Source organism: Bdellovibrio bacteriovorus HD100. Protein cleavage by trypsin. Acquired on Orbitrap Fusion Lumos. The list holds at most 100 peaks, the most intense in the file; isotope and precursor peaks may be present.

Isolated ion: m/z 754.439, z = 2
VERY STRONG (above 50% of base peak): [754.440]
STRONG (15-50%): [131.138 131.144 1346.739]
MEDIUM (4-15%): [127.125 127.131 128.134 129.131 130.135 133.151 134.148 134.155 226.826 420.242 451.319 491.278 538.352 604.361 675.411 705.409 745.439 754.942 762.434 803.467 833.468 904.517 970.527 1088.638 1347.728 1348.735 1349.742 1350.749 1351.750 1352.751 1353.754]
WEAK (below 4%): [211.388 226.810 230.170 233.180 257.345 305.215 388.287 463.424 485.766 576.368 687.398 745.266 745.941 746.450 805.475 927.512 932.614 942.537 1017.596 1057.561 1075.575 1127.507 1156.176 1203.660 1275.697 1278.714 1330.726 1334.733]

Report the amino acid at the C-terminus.
Lysine (K)

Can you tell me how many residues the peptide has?
Length: 9 residues.

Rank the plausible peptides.
[TMTpro]-DALTGAHSK[TMTpro], firm

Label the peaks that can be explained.
127.125 (reporter ion) | 127.131 (reporter ion) | 128.134 (reporter ion) | 129.131 (reporter ion) | 130.135 (reporter ion) | 131.138 (reporter ion) | 131.144 (reporter ion) | 133.151 (reporter ion) | 134.148 (reporter ion) | 134.155 (reporter ion) | 305.215 (intact tag) | 420.242 (b1) | 451.319 (y1) | 485.766 (b7(2+)) | 491.278 (b2) | 538.352 (y2) | 576.368 (a3) | 604.361 (b3) | 675.411 (y3) | 687.398 (b4-H2O) | 705.409 (b4) | 745.439 (precursor-H2O(2+)) | 745.941 (precursor-H2O(2+) iso1) | 746.450 (precursor-H2O(2+) iso2) | 754.440 (precursor(2+)) | 754.942 (precursor(2+) iso1) | 762.434 (b5) | 803.467 (y5) | 805.475 (a6) | 833.468 (b6) | 904.517 (y6) | 942.537 (a7) | 970.527 (b7) | 1017.596 (y7) | 1057.561 (b8) | 1088.638 (y8)

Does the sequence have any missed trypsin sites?
No missed sites.